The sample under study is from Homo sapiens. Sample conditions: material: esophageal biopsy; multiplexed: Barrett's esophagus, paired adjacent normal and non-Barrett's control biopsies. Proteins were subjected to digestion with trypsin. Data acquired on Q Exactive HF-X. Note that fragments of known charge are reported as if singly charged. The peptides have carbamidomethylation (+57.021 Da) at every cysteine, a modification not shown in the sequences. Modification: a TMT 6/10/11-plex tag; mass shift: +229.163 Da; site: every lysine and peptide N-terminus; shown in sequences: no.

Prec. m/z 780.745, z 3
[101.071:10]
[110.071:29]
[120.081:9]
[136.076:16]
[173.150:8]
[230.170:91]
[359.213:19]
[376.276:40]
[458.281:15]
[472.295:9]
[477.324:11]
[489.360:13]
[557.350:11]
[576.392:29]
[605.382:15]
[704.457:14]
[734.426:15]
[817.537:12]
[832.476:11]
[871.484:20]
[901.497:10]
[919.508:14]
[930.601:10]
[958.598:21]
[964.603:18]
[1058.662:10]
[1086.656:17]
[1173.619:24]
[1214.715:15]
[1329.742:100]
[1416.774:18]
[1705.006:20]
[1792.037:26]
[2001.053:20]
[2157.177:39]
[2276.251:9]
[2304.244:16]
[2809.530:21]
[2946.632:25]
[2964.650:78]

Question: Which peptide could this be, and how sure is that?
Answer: LDVFQSYQSATHEQTK - 0.99

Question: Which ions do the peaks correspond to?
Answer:
immonium Q 101.071
immonium H 110.071
immonium F 120.081
immonium Y 136.076
cleaved tag 230.170
y1 376.276
b2 458.281
y2 477.324
b3 557.350
y3 605.382
y4 734.426
b5 832.476
y5 871.484
b6-H2O 901.497
b6 919.508